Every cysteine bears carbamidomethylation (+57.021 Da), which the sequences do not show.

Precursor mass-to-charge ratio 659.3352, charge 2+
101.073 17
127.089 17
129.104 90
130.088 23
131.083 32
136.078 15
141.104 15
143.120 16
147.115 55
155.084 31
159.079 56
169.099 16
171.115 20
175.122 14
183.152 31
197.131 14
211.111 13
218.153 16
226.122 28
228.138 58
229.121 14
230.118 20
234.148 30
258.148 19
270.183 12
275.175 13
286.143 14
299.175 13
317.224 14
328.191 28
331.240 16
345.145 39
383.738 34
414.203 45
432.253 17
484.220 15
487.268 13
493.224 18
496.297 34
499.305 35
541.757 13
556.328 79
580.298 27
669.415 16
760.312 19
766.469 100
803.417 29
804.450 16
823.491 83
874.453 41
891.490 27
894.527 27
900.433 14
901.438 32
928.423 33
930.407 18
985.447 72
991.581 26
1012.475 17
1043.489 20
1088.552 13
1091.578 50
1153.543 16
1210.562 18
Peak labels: y1+ 147.12 | y2+ 275.18 | y6+ 803.42 | y7+ 874.45 | y8++ 487.27 | y9+ 1088.55 | y10++ 580.30 | b2+ 159.08 | b3+ 230.12 | b4+ 345.15 | b9+ 930.41 | b10+ 1043.49 | y1-H2O+ 129.10 | y1-NH3+ 130.09 | y2-NH3+ 258.15 | b11-H2O+ 1153.54 | a2+ 131.08 | internal ADV 286.14 | imm(Q) 101.07 | imm(Y) 136.08
Interpretation: SAADVAHDYLQK
ID confidence: 99%
Formula: C57H88N16O20
Bonds covered: 8 of 11
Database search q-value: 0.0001
Order not fixed by the main ion series: S1-A2, H7-Y9

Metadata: Experimental condition: material: bacterial cells; medium: meat simulation medium; time: exponential growth phase. The protein sample was treated with trypsin for digestion. Acquisition: HCD on Q Exactive HF-X.